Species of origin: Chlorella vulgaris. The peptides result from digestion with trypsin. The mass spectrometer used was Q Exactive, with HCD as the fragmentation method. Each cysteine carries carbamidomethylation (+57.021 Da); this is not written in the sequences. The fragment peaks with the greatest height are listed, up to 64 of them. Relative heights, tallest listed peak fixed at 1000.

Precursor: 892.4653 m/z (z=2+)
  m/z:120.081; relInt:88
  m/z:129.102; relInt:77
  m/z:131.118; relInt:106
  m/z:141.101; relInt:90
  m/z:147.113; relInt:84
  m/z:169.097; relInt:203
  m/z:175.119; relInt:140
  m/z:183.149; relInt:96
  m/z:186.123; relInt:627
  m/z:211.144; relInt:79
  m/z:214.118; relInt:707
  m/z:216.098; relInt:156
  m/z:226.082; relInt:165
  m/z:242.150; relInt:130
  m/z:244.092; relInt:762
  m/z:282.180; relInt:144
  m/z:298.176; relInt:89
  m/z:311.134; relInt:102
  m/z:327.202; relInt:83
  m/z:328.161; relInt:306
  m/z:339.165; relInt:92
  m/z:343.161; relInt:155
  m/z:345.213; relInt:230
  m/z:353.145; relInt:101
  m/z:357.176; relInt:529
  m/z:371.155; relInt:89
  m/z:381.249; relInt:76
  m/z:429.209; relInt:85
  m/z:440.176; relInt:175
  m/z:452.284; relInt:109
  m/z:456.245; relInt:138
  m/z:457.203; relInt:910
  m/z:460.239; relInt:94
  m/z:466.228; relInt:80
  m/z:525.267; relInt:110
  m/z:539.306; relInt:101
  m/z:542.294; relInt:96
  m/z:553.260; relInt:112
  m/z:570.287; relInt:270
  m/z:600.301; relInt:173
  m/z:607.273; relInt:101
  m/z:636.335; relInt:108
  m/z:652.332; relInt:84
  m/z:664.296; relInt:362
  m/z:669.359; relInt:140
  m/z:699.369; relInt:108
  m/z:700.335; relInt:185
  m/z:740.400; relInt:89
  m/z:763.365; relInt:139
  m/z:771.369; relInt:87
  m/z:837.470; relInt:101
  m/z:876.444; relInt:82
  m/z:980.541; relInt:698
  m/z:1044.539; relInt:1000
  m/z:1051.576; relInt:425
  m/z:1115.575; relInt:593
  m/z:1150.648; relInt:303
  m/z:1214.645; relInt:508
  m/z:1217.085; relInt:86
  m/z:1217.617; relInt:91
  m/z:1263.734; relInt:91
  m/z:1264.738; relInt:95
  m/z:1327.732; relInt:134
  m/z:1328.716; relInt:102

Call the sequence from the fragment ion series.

Precursor (2+) at m/z 892.4653: neutral mass 1782.916 Da.

y series (read from the C-terminus; start 19.018, water plus a proton):
y1 147.113: +128.095 = K
y3 345.213: +198.100 = perhaps P + T (order unknown)
y4 460.239: +115.026 = D
y5 607.273: +147.034 = M(+15.99)
y6 664.296: +57.023 = G
y7 763.365: +99.069 = V
y8 876.444: +113.079 = L/I
y10 1044.539: +168.095 = perhaps A + P (order unknown)
y11 1115.575: +71.036 = A
y12 1214.645: +99.070 = V
y13 1327.732: +113.087 = L/I
Spacing between the final y ion and MH+: 456.19 = a gap (residues unknown)

b ions read from the N-terminal end; the starting point is a proton (1.007):
b2 214.118: +213.111 = perhaps G + R, or N + V (order unknown)
b3 328.161: +114.043 = N
b4 457.203: +129.042 = E
b5 570.287: +113.084 = L/I
b6 669.359: +99.072 = V

So far the sequence reads {213.111}NELVA{168.095}LVGM[Oxidation]D{198.100}K, with masses in place of the unread parts. L = Leu or Ile.

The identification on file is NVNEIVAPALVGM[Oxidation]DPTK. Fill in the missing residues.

- NV: calculated 213.111, observed 213.111
- PA: calculated 168.090, observed 168.095
- PT: calculated 198.100, observed 198.100
Peptide mass: 1782.919 Da (calculated).

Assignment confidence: very high
Fragment assignments:
147.11,y1
345.21,y3
460.24,y4
607.27,y5
664.30,y6
763.37,y7
876.44,y8
1044.54,y10
1115.58,y11
1214.65,y12
1327.73,y13
214.12,b2
328.16,b3
457.20,b4
570.29,b5
669.36,b6
129.10,y1-H2O
327.20,y3-H2O
600.30,y6-CH4SO
699.37,y7-CH4SO
980.54,y10-CH4SO
1051.58,y11-CH4SO
1150.65,y12-CH4SO
1263.73,y13-CH4SO
311.13,b3-NH3
440.18,b4-NH3
553.26,b5-NH3
652.33,b6-NH3
186.12,a2
429.21,a4
542.29,a5
141.10,internal AP-CO
169.10,internal AP
216.10,internal NE-CO
226.08,internal NE-H2O
244.09,internal NE
282.18,internal PAL
339.17,internal NEI-H2O
343.16,internal VNE
357.18,internal NEI
381.25,internal IVAP
456.25,internal VNEI
1264.74,y13-CH4SO M+1